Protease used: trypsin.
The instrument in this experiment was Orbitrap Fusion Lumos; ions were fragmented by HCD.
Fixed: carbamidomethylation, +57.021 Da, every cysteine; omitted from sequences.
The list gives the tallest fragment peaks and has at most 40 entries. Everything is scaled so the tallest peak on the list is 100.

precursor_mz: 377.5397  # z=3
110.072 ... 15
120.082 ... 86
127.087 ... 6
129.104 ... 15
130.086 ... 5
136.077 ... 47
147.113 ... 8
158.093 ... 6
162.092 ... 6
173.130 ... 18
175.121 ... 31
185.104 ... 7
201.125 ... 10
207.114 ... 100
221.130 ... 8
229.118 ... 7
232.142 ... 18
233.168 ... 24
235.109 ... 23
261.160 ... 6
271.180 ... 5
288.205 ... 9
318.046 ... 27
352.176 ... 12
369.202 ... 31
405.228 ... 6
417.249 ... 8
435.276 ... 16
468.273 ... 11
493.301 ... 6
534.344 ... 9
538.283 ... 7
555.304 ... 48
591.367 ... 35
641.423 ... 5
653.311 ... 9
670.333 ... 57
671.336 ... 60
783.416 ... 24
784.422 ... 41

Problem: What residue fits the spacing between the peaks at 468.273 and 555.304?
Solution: The separation is 87.031, consistent with serine (S) at residue mass 87.032.

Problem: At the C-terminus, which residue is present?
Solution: Arginine [R].

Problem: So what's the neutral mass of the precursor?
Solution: Neutral mass = 3 × (m/z − 1.00728) = 1129.597 Da.

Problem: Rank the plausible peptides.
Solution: ISFLDSVHGR, probability 99%

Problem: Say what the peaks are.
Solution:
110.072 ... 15 immonium H
120.082 ... 86 immonium F
127.087 ... 6 n/a
129.104 ... 15 n/a
130.086 ... 5 n/a
136.077 ... 47 n/a
147.113 ... 8 n/a
158.093 ... 6 y1-17
162.092 ... 6 n/a
173.130 ... 18 a2
175.121 ... 31 y1
185.104 ... 7 y3^2
201.125 ... 10 b2
207.114 ... 100 internal SF-28
221.130 ... 8 n/a
229.118 ... 7 internal LD
232.142 ... 18 y2
233.168 ... 24 internal FL-28
235.109 ... 23 internal SF
261.160 ... 6 internal FL
271.180 ... 5 n/a
288.205 ... 9 n/a
318.046 ... 27 n/a
352.176 ... 12 y3-17
369.202 ... 31 y3
405.228 ... 6 n/a
417.249 ... 8 n/a
435.276 ... 16 n/a
468.273 ... 11 y4
493.301 ... 6 n/a
534.344 ... 9 n/a
538.283 ... 7 y5-17
555.304 ... 48 y5
591.367 ... 35 n/a
641.423 ... 5 n/a
653.311 ... 9 y6-17
670.333 ... 57 y6
671.336 ... 60 n/a
783.416 ... 24 y7
784.422 ... 41 n/a

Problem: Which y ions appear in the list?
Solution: y1, y2, y3, y4, y5, y6 and y7.

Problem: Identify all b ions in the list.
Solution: b2.